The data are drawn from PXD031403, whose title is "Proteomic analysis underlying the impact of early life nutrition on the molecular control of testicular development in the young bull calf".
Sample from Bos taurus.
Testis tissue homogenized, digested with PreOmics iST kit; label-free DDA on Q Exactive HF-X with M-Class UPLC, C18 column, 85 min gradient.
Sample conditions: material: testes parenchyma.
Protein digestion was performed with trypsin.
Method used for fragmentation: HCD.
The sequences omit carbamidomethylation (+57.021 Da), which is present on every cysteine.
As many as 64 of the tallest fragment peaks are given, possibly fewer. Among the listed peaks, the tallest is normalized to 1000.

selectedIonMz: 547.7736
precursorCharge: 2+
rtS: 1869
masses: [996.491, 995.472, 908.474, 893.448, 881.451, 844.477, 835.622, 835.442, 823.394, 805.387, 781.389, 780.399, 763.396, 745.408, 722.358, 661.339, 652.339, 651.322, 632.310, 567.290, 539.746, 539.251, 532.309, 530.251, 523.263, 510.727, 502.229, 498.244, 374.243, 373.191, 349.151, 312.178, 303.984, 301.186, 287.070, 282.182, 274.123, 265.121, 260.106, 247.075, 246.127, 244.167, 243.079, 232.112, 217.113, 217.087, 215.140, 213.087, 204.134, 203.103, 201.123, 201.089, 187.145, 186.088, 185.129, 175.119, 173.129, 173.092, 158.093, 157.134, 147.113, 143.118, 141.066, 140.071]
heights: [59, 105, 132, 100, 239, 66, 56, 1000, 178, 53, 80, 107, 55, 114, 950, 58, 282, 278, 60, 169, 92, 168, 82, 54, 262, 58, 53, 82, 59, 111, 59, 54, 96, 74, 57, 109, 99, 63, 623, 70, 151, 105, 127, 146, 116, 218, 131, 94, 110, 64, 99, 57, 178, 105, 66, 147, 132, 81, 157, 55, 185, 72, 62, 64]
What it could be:
  VCIAQGYQR - firm
Elemental formula: C46H75N15O14S
Theoretical neutral mass: 1093.5339 Da
Error: -1.1 ppm
Share of listed intensity explained: 48%
Taxon: Bos taurus
Measured neutral mass: 1093.533 Da
Order not fixed by the main ion series: G6-Q8
Peaks accounted for: y1 = 175.119 | y4 = 523.263 | y5 = 651.322 | y6 = 722.358 | y7 = 835.442 | y8 = 995.472 | y8²⁺ = 498.244 | b2 = 260.106 | b3 = 373.191 | y1-NH3 = 158.093 | a2 = 232.112 | IA-CO internal = 157.134 | IA internal = 185.129 | QG internal = 186.088 | CI-CO internal = 246.127 | CI internal = 274.123 | QGY internal = 349.151